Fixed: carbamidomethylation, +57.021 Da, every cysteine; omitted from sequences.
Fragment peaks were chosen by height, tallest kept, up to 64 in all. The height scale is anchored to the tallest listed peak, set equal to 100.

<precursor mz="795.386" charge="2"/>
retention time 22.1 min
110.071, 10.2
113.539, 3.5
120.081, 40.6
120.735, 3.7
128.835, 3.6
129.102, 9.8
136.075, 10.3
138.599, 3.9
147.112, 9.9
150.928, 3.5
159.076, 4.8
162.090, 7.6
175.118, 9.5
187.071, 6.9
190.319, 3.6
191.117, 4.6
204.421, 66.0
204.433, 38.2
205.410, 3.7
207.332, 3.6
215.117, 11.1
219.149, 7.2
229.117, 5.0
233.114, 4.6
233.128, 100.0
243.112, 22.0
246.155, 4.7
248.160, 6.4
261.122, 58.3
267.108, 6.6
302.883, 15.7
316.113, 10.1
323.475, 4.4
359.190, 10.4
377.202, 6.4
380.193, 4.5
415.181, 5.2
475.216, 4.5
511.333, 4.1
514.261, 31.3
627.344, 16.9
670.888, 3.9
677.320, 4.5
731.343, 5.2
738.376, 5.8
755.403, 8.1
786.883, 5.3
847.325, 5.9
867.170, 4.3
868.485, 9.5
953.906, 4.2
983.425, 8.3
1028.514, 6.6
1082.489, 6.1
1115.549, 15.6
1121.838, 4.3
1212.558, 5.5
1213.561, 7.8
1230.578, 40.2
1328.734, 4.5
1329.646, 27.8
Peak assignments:
- 110.071: imm(H)
- 120.081: imm(F)
- 129.102: y1-H2O
- 147.112: y1
- 233.128: a2
- 243.112: b2-H2O
- 248.160: y2
- 261.122: b2
- 267.108: int HE
- 359.190: y3-H2O
- 377.202: y3
- 380.193: int LHE
- 475.216: b4
- 514.261: y4
- 627.344: y5
- 738.376: y6-NH3
- 755.403: y6
- 868.485: y7
- 1028.514: y8
- 1115.549: y9
- 1212.558: y10-H2O
- 1213.561: b10
- 1230.578: y10
- 1329.646: y11
Plausible peptides: {"(ac)-AFVDSCLQLHETK": "70%", "another sequence or form": "30%"}
Precursor neutral mass: 1588.757 Da

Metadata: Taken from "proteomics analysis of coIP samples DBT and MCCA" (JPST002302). The material is from Mus musculus. The sample: genotype: wild type; treatment: anti-MCCA antibody pull-down. The protease here was trypsin. Spectra were acquired by HCD fragmentation; the instrument was Q Exactive.